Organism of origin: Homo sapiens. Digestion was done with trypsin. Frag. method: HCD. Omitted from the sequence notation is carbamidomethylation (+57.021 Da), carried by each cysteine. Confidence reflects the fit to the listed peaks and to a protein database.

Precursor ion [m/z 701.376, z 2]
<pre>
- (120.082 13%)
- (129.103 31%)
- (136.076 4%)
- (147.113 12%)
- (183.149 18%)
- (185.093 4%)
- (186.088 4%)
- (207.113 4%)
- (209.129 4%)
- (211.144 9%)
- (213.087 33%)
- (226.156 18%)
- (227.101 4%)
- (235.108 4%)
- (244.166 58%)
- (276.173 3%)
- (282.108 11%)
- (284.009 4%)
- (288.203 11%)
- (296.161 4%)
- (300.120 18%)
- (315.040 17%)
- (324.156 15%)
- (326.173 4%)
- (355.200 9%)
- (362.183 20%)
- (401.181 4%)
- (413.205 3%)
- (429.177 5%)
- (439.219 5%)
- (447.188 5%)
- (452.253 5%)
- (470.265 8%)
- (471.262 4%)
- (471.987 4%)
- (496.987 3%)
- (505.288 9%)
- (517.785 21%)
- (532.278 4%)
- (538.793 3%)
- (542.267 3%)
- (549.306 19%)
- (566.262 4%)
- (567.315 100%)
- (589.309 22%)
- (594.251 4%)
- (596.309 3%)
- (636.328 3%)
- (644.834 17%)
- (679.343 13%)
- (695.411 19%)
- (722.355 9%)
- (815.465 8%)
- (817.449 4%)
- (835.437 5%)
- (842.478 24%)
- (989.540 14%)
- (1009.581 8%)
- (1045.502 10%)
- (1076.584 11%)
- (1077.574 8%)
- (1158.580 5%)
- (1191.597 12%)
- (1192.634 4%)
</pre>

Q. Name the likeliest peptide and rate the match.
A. LPDSFFKPPEPK (99%)

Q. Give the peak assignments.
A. immonium F 120.08 | y1-H2O 129.10 | y1 147.11 | a2 183.15 | internal-PD-CO 185.09 | internal-SF-CO 207.11 | b2 211.14 | internal-PD 213.09 | y2-H2O 226.16 | internal-PE 227.10 | internal-SF 235.11 | y2 244.17 | internal-FK 276.17 | internal-PDS-H2O 282.11 | internal-PDS 300.12 | internal-PPE 324.16 | b3 326.17 | y3-H2O 355.20 | b4 413.21 | internal-PDSF 447.19 | y4-H2O 452.25 | y4 470.27 | y9 2+ 538.79 | b5-H2O 542.27 | y5-H2O 549.31 | y5 567.32 | y10 2+ 596.31 | y11-NH3 2+ 636.33 | y11 2+ 644.83 | y6 695.41 | internal-PDSFFK 722.36 | b7 835.44 | y7 842.48 | y8 989.54 | y9 1076.58 | b10 1158.58 | y10 1191.60